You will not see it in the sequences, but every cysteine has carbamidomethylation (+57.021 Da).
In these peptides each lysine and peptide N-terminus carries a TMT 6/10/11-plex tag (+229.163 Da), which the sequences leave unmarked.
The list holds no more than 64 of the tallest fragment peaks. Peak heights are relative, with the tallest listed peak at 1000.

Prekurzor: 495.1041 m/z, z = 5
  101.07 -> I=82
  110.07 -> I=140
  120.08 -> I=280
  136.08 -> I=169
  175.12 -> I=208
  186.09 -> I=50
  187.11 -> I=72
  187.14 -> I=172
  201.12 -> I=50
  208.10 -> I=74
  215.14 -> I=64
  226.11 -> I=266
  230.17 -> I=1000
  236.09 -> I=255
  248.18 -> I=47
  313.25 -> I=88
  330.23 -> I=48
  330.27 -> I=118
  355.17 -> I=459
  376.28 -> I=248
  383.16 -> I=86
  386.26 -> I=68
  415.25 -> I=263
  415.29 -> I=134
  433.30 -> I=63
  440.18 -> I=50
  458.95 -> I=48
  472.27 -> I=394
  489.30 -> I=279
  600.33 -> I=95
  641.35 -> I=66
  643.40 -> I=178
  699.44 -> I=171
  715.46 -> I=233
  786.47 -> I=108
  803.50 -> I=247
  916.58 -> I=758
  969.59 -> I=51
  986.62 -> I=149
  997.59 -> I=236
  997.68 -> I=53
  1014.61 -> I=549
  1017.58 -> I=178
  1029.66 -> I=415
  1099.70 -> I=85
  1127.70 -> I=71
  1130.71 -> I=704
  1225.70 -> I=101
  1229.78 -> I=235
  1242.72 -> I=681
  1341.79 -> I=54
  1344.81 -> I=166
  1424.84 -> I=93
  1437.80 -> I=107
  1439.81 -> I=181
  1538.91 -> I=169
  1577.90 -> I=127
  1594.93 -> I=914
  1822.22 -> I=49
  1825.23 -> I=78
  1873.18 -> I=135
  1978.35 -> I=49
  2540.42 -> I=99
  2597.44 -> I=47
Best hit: GAGGQGKLDVTILSPSRK
Match probability: 99%
Competing matches: -
Mods: only the fixed ones
Formula: C100[13C]12H194N27[15N]3O31
Calculated mass: 2470.4840 Da
Share of listed intensity explained: 60%
Bond coverage: 11 of 17
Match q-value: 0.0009
Protein: Filamin-B (FLNB, O75369)
Residues: 970-987
Order not fixed by the main ion series: G1-G3, G6-K7, S14-R17
Ions assigned: 376.28: y1, 803.50: y5, 916.58: y6, 1029.66: y7, 1130.71: y8, 1229.78: y9, 1344.81: y10, 415.25: b3, 472.27: b4, 600.33: b5, 1014.61: b7, 1127.70: b8, 1242.72: b9, 1341.79: b10, 699.44: y4-NH3, 786.47: y5-NH3, 997.59: b7-NH3, 1225.70: b9-NH3, 1424.84: b11-H2O, 1538.91: b12-NH3, 330.23: a2, 986.62: a7, 1099.70: a8, 186.09: GQ internal, 187.14: TI-CO internal, 201.12: VT internal, 215.14: TI internal, 415.29: GK internal, 643.40: GKLD internal, 101.07: immonium Q, 230.17: cleaved tag

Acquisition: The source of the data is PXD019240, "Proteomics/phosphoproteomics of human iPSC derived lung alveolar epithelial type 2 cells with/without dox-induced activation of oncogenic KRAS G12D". This sample is of Homo sapiens origin. Digestion was done with trypsin. The spectra were recorded on Q Exactive HF-X. Fragment m/z values are singly charged equivalents where a charge could be assigned, and as recorded otherwise.